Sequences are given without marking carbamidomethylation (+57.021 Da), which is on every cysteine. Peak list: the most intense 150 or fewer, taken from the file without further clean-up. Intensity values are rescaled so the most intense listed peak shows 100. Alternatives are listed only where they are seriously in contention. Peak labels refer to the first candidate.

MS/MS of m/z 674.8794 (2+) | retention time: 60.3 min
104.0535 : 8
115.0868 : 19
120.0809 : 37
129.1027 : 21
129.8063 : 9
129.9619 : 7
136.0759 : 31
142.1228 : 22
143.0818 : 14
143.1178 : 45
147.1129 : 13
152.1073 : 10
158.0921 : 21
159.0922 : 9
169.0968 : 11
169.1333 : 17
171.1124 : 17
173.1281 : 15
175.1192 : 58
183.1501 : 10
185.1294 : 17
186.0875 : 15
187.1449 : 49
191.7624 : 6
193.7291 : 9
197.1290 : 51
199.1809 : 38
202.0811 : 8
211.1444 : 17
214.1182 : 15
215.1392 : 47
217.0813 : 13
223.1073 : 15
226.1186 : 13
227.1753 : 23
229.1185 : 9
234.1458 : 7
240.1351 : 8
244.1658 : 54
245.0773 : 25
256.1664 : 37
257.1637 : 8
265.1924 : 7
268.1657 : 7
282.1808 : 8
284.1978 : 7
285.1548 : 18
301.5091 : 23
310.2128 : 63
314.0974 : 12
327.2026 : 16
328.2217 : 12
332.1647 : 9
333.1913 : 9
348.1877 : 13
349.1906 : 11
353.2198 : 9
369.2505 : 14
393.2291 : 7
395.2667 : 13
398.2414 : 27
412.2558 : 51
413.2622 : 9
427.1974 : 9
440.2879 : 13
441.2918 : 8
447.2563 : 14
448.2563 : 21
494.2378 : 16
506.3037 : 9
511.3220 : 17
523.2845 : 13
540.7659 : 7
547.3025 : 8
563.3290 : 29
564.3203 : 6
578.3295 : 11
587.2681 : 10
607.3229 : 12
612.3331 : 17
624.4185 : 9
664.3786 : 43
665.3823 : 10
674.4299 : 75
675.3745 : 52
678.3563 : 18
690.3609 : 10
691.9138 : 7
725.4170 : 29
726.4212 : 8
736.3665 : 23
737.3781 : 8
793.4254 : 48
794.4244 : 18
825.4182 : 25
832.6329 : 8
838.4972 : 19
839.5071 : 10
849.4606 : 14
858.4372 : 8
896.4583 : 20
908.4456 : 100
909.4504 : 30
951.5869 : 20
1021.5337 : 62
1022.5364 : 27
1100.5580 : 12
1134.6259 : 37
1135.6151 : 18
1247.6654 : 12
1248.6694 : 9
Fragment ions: 175.1192 is y1 +R; 393.2291 is y3 +AF; 506.3037 is y4 +I; 563.3290 is y5 +G; 664.3786 is y6 +T; 793.4254 is y7 +E; 908.4456 is y8 +D; 1021.5337 is y9 +L; 1134.6259 is y10 +L; 215.1392 is b2 +LT; 328.2217 is b3 +L; 158.0921 is y1-NH3; 197.1290 is b2-H2O; 310.2128 is b3-H2O; 187.1449 is a2; 120.0809 is imm(F); 665.3823 is y6 iso1; 794.4244 is y7 iso1; 909.4504 is y8 iso1; 1022.5364 is y9 iso1
Best hit: LTLLDETGIAFR [near certain, 99%]
Elemental formula: C61H101N15O19 | Precursor mass error: +3.3 ppm | Protein's organism: Streptomyces peucetius | Neutral mass: 1347.744 Da | Order not fixed by the main ion series: L1-T2, A10-F11

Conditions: Sample organism: Streptomyces peucetius subsp. caesius. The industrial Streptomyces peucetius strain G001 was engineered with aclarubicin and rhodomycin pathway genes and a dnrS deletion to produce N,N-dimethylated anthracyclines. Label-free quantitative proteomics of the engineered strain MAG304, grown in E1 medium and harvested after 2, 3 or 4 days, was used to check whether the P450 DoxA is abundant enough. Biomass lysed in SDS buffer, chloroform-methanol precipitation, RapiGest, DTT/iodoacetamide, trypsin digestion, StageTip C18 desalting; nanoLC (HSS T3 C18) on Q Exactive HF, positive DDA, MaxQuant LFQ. Proteolytic enzyme: trypsin. Spectra were acquired by HCD fragmentation; the instrument was Q Exactive HF.